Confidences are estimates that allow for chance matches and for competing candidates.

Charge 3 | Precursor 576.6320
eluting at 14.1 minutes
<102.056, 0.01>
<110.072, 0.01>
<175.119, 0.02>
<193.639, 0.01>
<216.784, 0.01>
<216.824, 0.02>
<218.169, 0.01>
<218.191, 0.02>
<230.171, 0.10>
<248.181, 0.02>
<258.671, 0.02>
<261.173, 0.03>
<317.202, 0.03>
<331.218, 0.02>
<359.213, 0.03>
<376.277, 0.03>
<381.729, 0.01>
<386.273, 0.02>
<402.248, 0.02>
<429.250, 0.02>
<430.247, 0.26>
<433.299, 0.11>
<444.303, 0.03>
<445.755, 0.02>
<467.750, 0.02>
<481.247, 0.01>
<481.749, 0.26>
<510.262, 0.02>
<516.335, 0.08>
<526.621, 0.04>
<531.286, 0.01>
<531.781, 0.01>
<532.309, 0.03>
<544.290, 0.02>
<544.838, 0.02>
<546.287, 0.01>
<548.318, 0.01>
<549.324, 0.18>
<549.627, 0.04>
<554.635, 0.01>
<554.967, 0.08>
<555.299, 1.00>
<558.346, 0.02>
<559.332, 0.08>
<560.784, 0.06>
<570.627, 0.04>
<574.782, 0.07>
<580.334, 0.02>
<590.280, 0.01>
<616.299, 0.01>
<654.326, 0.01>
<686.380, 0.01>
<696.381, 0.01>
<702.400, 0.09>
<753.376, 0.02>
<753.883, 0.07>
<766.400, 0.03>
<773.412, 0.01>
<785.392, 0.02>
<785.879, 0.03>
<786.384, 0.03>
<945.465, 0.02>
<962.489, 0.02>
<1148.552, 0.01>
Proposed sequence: (tmt)-RYPGSGDGEM(ox)GK(tmt) (0.99)
Mods: a TMT 6/10/11-plex tag on the N-terminus, oxidation on M10 and a TMT 6/10/11-plex tag on K12
Elemental formula: C67[13C]8H120N18[15N]2O24S
Monoisotopic mass: 1726.8714 Da
Intensity explained: 58%
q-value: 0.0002
Protein match: GDP-mannose 4,6 dehydratase (Gmds, F7FFK9)
Protein positions: 10-21
Taxon: Rattus norvegicus
Neutral mass: 1726.874 Da
Order not fixed by the main ion series: P3-D7
Ion assignments: 102.056 Imm-E, 193.639 b1²⁺, 230.171 whole tag, 376.277 y1, 386.273 b1, 433.299 y2, 481.749 b7²⁺, 510.262 b8²⁺, 516.335 y3-CH4SO, 532.309 b2-NH3, 555.299 prec-CH4SO³⁺, 570.627 prec-H2O³⁺, 574.782 b9²⁺, 580.334 y3, 590.280 y10²⁺, 686.380 b4-NH3, 702.400 y5-CH4SO, 766.400 y5, 773.412 b5-NH3, 945.465 b7-NH3, 962.489 b7, 1148.552 b9

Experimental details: Biological source: Rattus norvegicus. Recorded for this sample: material: adenohypophysis; multiplexed conditions: negative control and GnRH (gonadorelin) treated. The proteins were cleaved with trypsin. Spectra were acquired by HCD fragmentation; the instrument was Q Exactive HF.